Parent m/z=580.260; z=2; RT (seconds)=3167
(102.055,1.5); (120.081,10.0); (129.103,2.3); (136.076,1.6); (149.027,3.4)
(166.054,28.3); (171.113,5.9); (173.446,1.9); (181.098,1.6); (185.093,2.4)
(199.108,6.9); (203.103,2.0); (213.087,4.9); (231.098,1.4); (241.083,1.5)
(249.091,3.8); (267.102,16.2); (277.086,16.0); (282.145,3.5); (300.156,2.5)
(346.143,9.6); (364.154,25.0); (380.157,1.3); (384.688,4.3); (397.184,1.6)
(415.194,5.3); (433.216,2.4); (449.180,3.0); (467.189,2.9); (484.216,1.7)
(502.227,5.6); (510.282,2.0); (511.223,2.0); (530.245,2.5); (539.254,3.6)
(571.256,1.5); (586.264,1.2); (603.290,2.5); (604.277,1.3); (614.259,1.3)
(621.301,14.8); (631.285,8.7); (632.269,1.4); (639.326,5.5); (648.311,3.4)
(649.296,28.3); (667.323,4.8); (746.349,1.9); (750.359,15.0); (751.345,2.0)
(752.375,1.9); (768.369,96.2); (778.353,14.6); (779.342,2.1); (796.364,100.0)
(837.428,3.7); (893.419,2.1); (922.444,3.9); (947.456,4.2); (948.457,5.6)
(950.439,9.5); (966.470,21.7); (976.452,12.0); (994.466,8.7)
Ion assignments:
b6: 796.364
a6: 768.369
y1: 166.054
b5: 649.296
y3: 364.154
a8: 966.470
y2: 267.102
a5: 621.301
b6-H2O: 778.353
b8-H2O: 976.452
immonium F: 120.081
y3-H2O: 346.143
b8: 994.466
b5-H2O: 631.285
internal-PT: 199.108
internal-PT-CO: 171.113
b4: 502.227
b3: 415.194
y2-H2O: 249.091
y7-CH4SO: 837.428
y3-CH4SO: 300.156
b6-NH3: 779.342
b7: 893.419
y4: 511.223
y2-CH4SO: 203.103
b4-H2O: 484.216
internal-PT-H2O: 181.098
b3-H2O: 397.184
prec-H2O²⁺: 571.256
b2-H2O: 241.083
a1: 102.055
b5-NH3: 632.269
a2: 231.098
Candidates:
  EERSFFPTM(ox)	0.99
PTMs: oxidation on M9 | Molecular formula: C51H74N12O17S | Species: Homo sapiens | Measured neutral mass: 1158.505 Da

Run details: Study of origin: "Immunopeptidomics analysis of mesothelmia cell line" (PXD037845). Organism(s): Homo sapiens. Which protease was used? None; the peptides were measured undigested. Acquired on Orbitrap Fusion.